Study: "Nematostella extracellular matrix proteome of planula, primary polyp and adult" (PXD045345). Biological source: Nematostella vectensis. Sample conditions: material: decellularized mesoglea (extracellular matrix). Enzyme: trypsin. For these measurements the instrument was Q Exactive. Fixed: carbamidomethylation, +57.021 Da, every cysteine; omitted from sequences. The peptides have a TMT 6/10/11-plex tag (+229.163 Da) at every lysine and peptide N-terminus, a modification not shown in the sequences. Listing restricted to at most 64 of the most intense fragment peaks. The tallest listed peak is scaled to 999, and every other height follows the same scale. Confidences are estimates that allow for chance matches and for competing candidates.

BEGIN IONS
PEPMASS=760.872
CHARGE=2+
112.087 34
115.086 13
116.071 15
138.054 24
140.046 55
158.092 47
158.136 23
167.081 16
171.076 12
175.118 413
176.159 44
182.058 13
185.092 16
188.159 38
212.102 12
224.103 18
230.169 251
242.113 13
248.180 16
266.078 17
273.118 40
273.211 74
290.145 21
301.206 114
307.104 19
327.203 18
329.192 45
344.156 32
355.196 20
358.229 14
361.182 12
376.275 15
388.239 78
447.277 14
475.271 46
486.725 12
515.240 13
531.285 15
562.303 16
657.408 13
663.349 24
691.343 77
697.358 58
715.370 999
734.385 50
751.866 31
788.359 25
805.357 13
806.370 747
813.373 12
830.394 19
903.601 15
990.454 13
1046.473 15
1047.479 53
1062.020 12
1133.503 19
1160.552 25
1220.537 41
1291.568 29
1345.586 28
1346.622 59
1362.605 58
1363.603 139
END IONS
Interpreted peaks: 715.370 -> y7 | 806.370 -> b6 | 175.118 -> y1 | 230.169 -> intact tag | 301.206 -> b1 | 388.239 -> b2 | 691.343 -> b5 | 273.211 -> a1 | 1346.622 -> b12 | 697.358 -> y7-H2O | 1047.479 -> b9 | 158.092 -> y1-NH3 | 475.271 -> b3 | 1220.537 -> y12 | 273.118 -> y2-NH3 | 112.087 -> immonium R-NH3 | 344.156 -> y3-NH3 | 751.866 -> precursor-H2O^2 | 1160.552 -> b10 | 788.359 -> b6-H2O | 663.349 -> a5 | 290.145 -> y2 | 355.196 -> PSGL internal | 830.394 -> y8 | 1133.503 -> y11 | 224.103 -> PSG-H2O internal | 185.092 -> PS internal | 167.081 -> PS-H2O internal | 562.303 -> b4 | 531.285 -> y5 | 1046.473 -> y10 | 447.277 -> a3 | 990.454 -> b8 | 242.113 -> PSG internal | 813.373 -> y8-NH3 | 361.182 -> y3
Peptide: ASSSEDPSGLADR, probability 0.99
Bond coverage: 11 of 12 | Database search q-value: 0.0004 | Protein: VWFA domain-containing protein (NEMVEDRAFT_v1g207953, A7S7E3) | Measured neutral mass: 1519.729 Da